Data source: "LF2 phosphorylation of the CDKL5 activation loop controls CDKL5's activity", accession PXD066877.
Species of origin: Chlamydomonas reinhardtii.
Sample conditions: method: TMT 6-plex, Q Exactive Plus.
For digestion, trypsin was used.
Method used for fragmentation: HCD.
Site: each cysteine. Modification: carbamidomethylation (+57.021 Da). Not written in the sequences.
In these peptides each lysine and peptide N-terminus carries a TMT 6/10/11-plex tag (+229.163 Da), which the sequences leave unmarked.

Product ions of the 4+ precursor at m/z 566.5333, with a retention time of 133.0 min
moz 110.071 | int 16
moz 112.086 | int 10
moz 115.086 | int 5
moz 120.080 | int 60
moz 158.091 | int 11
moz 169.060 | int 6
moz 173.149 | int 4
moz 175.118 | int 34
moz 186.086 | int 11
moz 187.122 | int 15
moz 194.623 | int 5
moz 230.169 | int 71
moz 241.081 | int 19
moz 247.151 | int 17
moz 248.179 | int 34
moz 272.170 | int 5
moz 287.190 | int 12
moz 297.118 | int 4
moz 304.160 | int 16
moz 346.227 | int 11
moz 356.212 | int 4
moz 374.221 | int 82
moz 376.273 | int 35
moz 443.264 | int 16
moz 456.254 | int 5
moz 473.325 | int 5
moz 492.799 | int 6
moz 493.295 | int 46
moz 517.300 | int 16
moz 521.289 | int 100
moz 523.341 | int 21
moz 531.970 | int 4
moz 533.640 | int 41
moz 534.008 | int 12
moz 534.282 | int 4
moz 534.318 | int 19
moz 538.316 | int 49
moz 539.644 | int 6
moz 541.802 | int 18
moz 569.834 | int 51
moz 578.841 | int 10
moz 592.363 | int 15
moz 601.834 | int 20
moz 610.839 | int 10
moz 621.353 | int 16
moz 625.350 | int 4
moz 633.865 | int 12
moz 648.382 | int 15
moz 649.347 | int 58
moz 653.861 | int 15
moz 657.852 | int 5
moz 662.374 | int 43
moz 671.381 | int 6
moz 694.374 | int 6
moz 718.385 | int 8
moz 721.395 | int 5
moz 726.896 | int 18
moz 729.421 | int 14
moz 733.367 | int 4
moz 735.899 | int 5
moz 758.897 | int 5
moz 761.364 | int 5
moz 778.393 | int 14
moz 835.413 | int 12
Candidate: GSFQEGQAM(ox)VRHS(ph)FK
Estimated confidence: 0.99
Modifications: oxidation on M9 and phosphorylation on S13; Monoisotopic mass: 2262.1022 Da; Error: +0.8 ppm; Matched intensity: 55%; Bond coverage: 8 of 14; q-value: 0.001; Protein: Uncharacterized protein (CHLRE_02g144450v5, A8J0T8); Residues the ladder does not order: Q7-S13
Peak labels: b3 521.29 | b2 374.22 | cleaved tag 230.17 | imm. F 120.08 | b4 649.35 | a3 493.30 | y1 376.27 | y2 523.34 | y8-H3PO4++ 601.83 | y5-H3PO4++ 443.26 | imm. H 110.07 | a4 621.35 | y3-H3PO4 592.36 | y4-H3PO4 729.42 | b5 778.39 | b1 287.19 | b6 835.41 | internal-GQ-CO 158.09 | a2 346.23 | internal-GQ 186.09 | imm. R-NH3 112.09 | y10-H3PO4++ 694.37 | y6-H3PO4++ 492.80 | y11-H3PO4++ 758.90 | b5-NH3 761.36 | b2-H2O 356.21